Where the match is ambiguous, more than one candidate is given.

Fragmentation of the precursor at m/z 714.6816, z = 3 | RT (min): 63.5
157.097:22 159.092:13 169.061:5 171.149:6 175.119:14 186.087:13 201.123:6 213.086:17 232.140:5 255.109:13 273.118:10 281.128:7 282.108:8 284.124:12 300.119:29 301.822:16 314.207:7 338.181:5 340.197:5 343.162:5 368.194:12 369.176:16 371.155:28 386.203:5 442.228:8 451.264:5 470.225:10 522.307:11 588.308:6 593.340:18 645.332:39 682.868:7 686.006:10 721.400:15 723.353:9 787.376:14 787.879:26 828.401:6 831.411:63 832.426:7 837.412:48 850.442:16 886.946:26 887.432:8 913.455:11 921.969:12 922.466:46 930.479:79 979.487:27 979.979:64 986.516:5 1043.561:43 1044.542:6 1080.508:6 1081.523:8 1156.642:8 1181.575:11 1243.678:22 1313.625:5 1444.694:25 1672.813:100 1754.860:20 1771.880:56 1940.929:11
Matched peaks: y1 +R = 175.12, y2 +Y = 338.18, y3 +L = 451.26, y4 +A = 522.31, y5 +A = 593.34, y6 +Q = 721.40, y7 +E = 850.44, y8 +E = 979.49, y10 +TT = 1181.58, y13++ +E[Cation:Na]IQ = 787.38, y14 +V = 1672.81, y15 +V = 1771.88, y16++ +A = 921.97, b3 +SPD = 300.12, b4 +A = 371.16, b5 +V = 470.23, y7-H2O = 832.43, y14-NH3++ = 828.40, y15-NH3 = 1754.86, y16-NH3++ = 913.46, y17-NH3 = 1940.93, b3-H2O = 282.11, a2 = 157.10, a4 = 343.16, a5 = 442.23, internal PDA = 284.12
Match: SPDAVVEIQTTEEQAALYR with a sodium ion in place of a proton (+21.982 Da); the site is not settled
Posterior probability: 0.90
Other candidates: none in contention
Measured neutral mass: 2141.023 Da

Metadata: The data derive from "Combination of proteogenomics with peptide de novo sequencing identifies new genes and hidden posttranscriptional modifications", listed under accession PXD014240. The biological material was derived from Sordaria macrospora. Experimental condition: strain: R19027 (wild type); genotype: wild type; genome: PRJNA391581; material: mycelium; time: 7 days; medium: BMM liquid medium; method: trypsin digestion, pH 8. The protein sample was treated with trypsin for digestion.